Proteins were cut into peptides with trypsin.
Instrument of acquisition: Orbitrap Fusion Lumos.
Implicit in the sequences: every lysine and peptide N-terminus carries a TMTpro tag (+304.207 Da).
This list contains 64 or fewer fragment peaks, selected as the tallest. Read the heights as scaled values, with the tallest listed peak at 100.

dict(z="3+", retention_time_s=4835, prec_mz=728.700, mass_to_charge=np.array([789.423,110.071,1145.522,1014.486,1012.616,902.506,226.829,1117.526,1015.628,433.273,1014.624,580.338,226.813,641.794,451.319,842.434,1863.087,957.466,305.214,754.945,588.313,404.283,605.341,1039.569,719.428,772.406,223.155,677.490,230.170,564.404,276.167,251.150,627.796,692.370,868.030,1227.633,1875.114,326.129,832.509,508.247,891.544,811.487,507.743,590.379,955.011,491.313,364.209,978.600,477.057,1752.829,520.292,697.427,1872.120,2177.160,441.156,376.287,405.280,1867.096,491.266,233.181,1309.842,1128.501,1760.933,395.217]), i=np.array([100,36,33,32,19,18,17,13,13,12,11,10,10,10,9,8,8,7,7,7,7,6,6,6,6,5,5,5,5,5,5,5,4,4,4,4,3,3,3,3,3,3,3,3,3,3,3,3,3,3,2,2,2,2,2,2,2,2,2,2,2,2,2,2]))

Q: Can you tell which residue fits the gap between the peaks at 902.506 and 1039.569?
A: Subtraction gives 137.063, which matches the residue mass of histidine (H) (137.059).

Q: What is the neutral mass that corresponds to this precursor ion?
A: A neutral mass of 2183.078 Da follows from (m/z − 1.00728) × 3.

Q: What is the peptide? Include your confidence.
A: QFFDDGMHLPSPYGIR (confidence 99%)

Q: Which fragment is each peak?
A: {"immonium H": 110.071, "internal HL-CO": 223.155, "internal HL": 251.150, "cleaved tag": 305.214, "internal GMH": 326.129, "y7++": 395.217, "a1": 405.280, "b1": 433.273, "internal DGMH": 441.156, "y4-NH3": 491.266, "y9++": 520.292, "b2": 580.338, "y5-NH3": 588.313, "y5": 605.341, "b8++": 641.794, "y6": 692.370, "y7-NH3": 772.406, "y7": 789.423, "b4": 842.434, "y8": 902.506, "b5": 957.466, "b6": 1014.486, "y9": 1039.569, "a7": 1117.526, "b7-NH3": 1128.501, "b7": 1145.522, "y11": 1227.633}
Looks chimeric with: VSVELEKDLLK, charge 3, m/z 729.12; its peaks: y1 451.319, b2 491.313, y2 564.404, b3 590.379, y3 677.490, b4 719.428, b5 832.509